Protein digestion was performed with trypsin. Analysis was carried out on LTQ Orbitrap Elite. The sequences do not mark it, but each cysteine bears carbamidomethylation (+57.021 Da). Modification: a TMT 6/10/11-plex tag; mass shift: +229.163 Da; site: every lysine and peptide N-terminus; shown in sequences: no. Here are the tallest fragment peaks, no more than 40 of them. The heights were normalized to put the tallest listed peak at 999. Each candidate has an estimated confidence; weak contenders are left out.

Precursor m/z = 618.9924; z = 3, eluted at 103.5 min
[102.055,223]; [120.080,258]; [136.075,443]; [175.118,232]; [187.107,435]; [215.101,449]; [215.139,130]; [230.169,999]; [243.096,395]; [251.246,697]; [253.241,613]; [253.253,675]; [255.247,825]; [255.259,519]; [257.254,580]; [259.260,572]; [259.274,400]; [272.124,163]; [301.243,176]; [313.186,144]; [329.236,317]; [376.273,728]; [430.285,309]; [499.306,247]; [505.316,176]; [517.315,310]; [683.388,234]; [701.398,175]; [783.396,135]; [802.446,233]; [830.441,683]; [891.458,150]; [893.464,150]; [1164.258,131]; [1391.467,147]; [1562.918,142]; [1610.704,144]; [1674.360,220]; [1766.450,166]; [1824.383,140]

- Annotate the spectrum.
  102.055 -> imm. E; 136.075 -> imm. Y; 230.169 -> tag ion; 272.124 -> int(SPS); 301.243 -> a1; 329.236 -> b1; 376.273 -> y1; 430.285 -> b2; 499.306 -> b3-18; 505.316 -> y2; 517.315 -> b3; 683.388 -> b5-18; 701.398 -> b5; 783.396 -> y4; 802.446 -> a6; 830.441 -> b6

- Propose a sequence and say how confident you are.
  VTSPSEIEYDEK (prob. 0.99)

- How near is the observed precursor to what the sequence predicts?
  The m/z should be 618.9961 in theory, so the error is -5.9 ppm.

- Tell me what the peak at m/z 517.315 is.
  mz=517.315; ion=b3; description=the first 3 residues (VTS), charge 1+

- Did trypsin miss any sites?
  There are none.